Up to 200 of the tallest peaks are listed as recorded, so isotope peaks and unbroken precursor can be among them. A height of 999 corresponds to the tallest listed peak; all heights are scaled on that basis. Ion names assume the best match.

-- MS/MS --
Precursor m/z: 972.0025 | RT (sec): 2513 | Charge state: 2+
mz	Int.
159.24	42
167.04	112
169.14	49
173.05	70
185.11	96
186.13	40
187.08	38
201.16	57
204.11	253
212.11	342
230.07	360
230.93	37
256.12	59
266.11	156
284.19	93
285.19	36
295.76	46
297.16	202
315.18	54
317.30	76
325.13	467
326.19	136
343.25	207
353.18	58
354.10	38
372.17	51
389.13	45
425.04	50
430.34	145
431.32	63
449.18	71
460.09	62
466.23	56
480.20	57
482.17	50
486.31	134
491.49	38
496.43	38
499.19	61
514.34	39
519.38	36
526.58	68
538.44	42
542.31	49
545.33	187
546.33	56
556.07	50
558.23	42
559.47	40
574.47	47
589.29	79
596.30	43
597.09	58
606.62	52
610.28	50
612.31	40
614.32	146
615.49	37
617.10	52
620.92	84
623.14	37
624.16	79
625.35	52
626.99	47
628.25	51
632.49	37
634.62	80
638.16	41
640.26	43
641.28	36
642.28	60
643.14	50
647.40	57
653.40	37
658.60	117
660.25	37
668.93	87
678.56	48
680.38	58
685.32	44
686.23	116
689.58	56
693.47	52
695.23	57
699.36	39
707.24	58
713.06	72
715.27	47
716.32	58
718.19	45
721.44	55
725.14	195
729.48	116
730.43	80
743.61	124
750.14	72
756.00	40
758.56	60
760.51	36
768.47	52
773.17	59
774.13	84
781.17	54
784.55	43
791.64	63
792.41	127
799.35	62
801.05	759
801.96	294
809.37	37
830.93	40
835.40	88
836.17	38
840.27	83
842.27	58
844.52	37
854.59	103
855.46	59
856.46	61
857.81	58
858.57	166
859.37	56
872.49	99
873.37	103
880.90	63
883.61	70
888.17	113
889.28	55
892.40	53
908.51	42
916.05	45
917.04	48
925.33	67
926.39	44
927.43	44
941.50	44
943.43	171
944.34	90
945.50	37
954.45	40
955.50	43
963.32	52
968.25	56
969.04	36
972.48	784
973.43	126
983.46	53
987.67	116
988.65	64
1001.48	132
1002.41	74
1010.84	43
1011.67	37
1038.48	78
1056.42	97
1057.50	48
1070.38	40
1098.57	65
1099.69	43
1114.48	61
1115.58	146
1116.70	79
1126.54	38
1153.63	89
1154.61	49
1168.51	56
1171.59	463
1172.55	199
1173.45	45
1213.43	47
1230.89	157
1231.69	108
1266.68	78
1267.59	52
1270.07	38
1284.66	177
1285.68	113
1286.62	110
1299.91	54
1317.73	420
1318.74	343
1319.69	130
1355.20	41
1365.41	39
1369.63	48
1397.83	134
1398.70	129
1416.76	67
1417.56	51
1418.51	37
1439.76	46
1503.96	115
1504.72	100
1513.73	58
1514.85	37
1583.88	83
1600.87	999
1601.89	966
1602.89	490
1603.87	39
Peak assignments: 204.11 -> y2+ +GK | 317.30 -> y3+ +I | 430.34 -> y4+ +L | 545.33 -> y5+ +D | 658.60 -> y6+ +L | 729.48 -> y7+ +A | 858.57 -> y8+ +E | 987.67 -> y9+ +E | 1115.58 -> y10+ +Q | 1317.73 -> y12+ +SD | 1416.76 -> y13+ +V | 1600.87 -> y15+ +PS | 801.05 -> y15++ | 230.07 -> b2+ +(carb)-VS | 343.25 -> b3+ +I | 1285.68 -> b12+ | 1513.73 -> b14+ +LD | 743.61 -> y14-H2O++ | 212.11 -> b2-H2O+ | 325.13 -> b3-H2O+ | 315.18 -> a3+ | 546.33 -> y5+ M+1 | 988.65 -> y9+ M+1 | 1116.70 -> y10+ M+1 | 1286.62 -> b12+ M+1 | 1318.74 -> y12+ M+1 | 1417.56 -> y13+ M+1 | 1514.85 -> b14+ M+1 | 1601.89 -> y15+ M+1
Putative peptide: (carb)-VSIPSVSDQEEALDLIGK
Probability: 80%
Precursor neutral mass: 1941.990 Da

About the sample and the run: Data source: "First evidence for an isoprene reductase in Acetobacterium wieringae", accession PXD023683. Recorded for this sample: organism: enrichment culture (Acetobacterium wieringae and Comamonas sp.); material: cells; medium: H2/bicarbonate minimal medium; treatment: no isoprene; time: 10 days. The sample was digested using trypsin. Note that the data were acquired on Orbitrap Fusion Lumos with HCD fragmentation. Low-resolution MS/MS; allow 0.5 m/z on fragment masses.